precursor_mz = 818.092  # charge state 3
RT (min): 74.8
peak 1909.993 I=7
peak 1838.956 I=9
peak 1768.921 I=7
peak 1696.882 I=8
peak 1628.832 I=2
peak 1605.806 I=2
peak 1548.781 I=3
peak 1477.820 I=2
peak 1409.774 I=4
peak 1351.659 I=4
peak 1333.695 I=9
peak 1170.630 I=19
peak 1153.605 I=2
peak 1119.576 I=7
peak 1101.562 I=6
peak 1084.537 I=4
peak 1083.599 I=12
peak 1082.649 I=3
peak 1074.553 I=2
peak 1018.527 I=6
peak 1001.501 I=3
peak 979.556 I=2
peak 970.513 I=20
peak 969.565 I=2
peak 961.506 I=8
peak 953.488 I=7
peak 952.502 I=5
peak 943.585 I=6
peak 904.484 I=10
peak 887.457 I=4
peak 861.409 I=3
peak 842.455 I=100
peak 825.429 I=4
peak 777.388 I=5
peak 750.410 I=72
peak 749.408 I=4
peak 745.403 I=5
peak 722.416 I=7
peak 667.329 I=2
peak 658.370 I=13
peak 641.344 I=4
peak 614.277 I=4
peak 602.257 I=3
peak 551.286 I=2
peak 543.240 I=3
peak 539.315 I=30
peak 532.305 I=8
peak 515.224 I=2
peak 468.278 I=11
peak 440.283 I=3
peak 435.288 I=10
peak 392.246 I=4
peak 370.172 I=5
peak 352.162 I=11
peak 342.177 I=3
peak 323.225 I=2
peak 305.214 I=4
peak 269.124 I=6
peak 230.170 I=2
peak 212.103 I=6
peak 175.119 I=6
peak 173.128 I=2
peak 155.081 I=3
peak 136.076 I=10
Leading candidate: [TMTpro]-YAPNPGGGTYSLQPSPC[Carbamidomethyl]LLR (0.99)
Mods: a TMTpro tag on the N-terminus and carbamidomethylation on C17; Elemental formula: C103[13C]7H171N27[15N]2O32S; Matched intensity: 76%; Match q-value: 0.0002; Protein's organism: Rattus norvegicus; Neutral mass: 2451.254 Da; Order taken from the database: P3-N4, P16-L19
Peak identities:
peak 1909.993 I=7 ?
peak 1838.956 I=9 ?
peak 1768.921 I=7 ?
peak 1696.882 I=8 ?
peak 1628.832 I=2 ?
peak 1605.806 I=2 y15
peak 1548.781 I=3 y14
peak 1477.820 I=2 ?
peak 1409.774 I=4 ?
peak 1351.659 I=4 b11-H2O
peak 1333.695 I=9 y11
peak 1170.630 I=19 y10
peak 1153.605 I=2 y10-NH3
peak 1119.576 I=7 b9
peak 1101.562 I=6 b9-H2O
peak 1084.537 I=4 ?
peak 1083.599 I=12 y9
peak 1082.649 I=3 ?
peak 1074.553 I=2 ?
peak 1018.527 I=6 b8
peak 1001.501 I=3 b8-NH3
peak 979.556 I=2 ?
peak 970.513 I=20 y8
peak 969.565 I=2 ?
peak 961.506 I=8 b7
peak 953.488 I=7 y8-NH3
peak 952.502 I=5 y8-H2O
peak 943.585 I=6 ?
peak 904.484 I=10 b6
peak 887.457 I=4 b6-NH3
peak 861.409 I=3 ?
peak 842.455 I=100 y7
peak 825.429 I=4 y7-NH3
peak 777.388 I=5 ?
peak 750.410 I=72 b4
peak 749.408 I=4 ?
peak 745.403 I=5 y6
peak 722.416 I=7 a4
peak 667.329 I=2 ?
peak 658.370 I=13 y5
peak 641.344 I=4 y5-NH3
peak 614.277 I=4 ?
peak 602.257 I=3 ?
peak 551.286 I=2 ?
peak 543.240 I=3 ?
peak 539.315 I=30 b2
peak 532.305 I=8 ?
peak 515.224 I=2 ?
peak 468.278 I=11 b1
peak 440.283 I=3 a1
peak 435.288 I=10 ?
peak 392.246 I=4 ?
peak 370.172 I=5 int(PGGGT)
peak 352.162 I=11 ?
peak 342.177 I=3 ?
peak 323.225 I=2 ?
peak 305.214 I=4 cleaved tag
peak 269.124 I=6 int(NPG)
peak 230.170 I=2 ?
peak 212.103 I=6 int(PN)
peak 175.119 I=6 y1
peak 173.128 I=2 ?
peak 155.081 I=3 int(PG)
peak 136.076 I=10 imm Y

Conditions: The sample was sourced from Rattus norvegicus. Recorded for this sample: material: hippocampus; time: aged (70 weeks old at start); tmt mix: ethanol gavage and water gavage rats; fraction: 8. The protease used was trypsin. The peptides were measured on Q Exactive HF.